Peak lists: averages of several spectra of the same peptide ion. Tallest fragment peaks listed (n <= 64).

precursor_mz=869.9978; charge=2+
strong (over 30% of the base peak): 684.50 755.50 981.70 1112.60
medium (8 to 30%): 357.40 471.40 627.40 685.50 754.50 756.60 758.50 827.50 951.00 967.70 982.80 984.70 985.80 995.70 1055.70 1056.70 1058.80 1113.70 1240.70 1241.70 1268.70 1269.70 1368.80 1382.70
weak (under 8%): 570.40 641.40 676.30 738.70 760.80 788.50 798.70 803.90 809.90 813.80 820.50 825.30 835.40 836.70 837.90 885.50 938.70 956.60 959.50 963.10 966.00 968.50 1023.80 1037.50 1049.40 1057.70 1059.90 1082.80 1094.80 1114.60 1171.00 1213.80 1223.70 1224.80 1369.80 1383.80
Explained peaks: [(357.40, "y_3"), (471.40, "y_4"), (570.40, "y_5"), (684.50, "y_7"), (755.50, "y_8"), (981.70, "y_10"), (1240.70, "y_12"), (1368.80, "y_13"), (820.50, "y_16++"), (758.50, "b_7"), (984.70, "b_9"), (1055.70, "b_10"), (1268.70, "b_13"), (1382.70, "b_14"), (1223.70, "y_12-NH3"), (967.70, "b_9-NH3"), (1037.50, "b_10-H2O"), (956.60, "a_9"), (627.40, "b_6 or y_6"), (1112.60, "y_11 or b_11"), (685.50, "y_7 isotope"), (756.60, "y_8 isotope"), (982.80, "y_10 isotope"), (985.80, "b_9 isotope"), (1056.70, "b_10 isotope"), (1241.70, "y_12 isotope"), (1269.70, "b_13 isotope"), (1369.80, "y_13 isotope"), (1383.80, "b_14 isotope")]
Interpretation: VSALQQMLIAGGVNPLK
Match probability: 99%
PTMs: none; Formula: C77H135N21O22S; Explained intensity: 70%; Bond coverage: 9 of 16; Species: Schizosaccharomyces pombe; Order taken from the database: S2-L4, Q6-M7, P15-K17

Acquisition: The sample was taken from Schizosaccharomyces pombe. Fragmentation | CID. Fragment m/z values are accurate only to about 0.5.